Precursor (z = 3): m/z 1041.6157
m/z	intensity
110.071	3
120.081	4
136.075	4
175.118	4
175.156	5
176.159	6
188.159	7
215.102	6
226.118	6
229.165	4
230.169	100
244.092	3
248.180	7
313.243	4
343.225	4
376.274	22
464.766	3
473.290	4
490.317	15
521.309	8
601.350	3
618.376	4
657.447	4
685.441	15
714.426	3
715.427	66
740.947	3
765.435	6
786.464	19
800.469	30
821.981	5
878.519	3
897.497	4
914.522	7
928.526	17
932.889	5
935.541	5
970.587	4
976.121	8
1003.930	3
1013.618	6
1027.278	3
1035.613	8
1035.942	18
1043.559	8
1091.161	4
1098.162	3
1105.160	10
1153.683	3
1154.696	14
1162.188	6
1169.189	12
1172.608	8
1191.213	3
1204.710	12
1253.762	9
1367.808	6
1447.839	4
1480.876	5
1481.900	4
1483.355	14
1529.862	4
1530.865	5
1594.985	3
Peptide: (ac)-ATLK(tmt)DQLIVNLLK(tmt)EEQAPQNK(tmt)
Match confidence: almost certain, 99%
Modifications: acetylation on the N-terminus, a TMT 6/10/11-plex tag on K4, a TMT 6/10/11-plex tag on K13 and a TMT 6/10/11-plex tag on K21
Calculated mass: 3121.8319 Da
Share of listed intensity explained: 83%
Bond coverage: 19 of 20
Protein match: L-lactate dehydrogenase A chain (Ldha, P06151)
Residues: 2-22
Organism: Mus musculus
Stretches of unproven order: L3-K4
Annotation:
230.169 tag ion
715.427 y4
800.469 b5
376.274 y1
786.464 y5
1035.942 precursor-NH3+++
928.526 b6
685.441 b4
490.317 y2
1154.696 b8
1169.189 b16++
1204.710 b17++
1105.160 b15++
1253.762 b9
1043.559 y7
521.309 b7++
1172.608 y8
976.121 b13++
1035.613 precursor-H2O+++
914.522 y6
215.102 b2
226.118 internal PQ
1162.188 y16++
1367.808 b10
765.435 y9++
935.541 y12++
1480.876 b11
821.981 y10++
1530.865 y9 isotope
1529.862 y9
618.376 y3
473.290 y2-NH3
657.447 a4
897.497 y6-NH3
343.225 b4++
244.092 internal DQ
1153.683 y16-NH3++
464.766 b6++
601.350 y3-NH3
1098.162 y15++
740.947 b11++
878.519 y11++
1003.930 y20+++

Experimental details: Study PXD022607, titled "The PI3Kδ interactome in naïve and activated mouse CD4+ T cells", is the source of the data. organism=Mus musculus. Affinity purification of biotin-tagged PI3K p110δ from primary mouse CD4+ T cells, compared with control purifications from BirA-only mice, identifies the p110δ interactome. Purifications from unstimulated and TCR-stimulated cells were compared, and the interactome of naïve CD4+ T cells was compared with that of IL-2-expanded T cell blasts. Three independent experiments were TMT10plex-labelled and pooled. Experimental condition: material: CD4+ T cell blasts; extract: streptavidin affinity purification; mixed: p110δ-AviTag vs control pull-down, unstimulated vs TCR-stimulated. Digestion enzyme: trypsin. Data were collected with HCD fragmentation on Q Exactive Plus.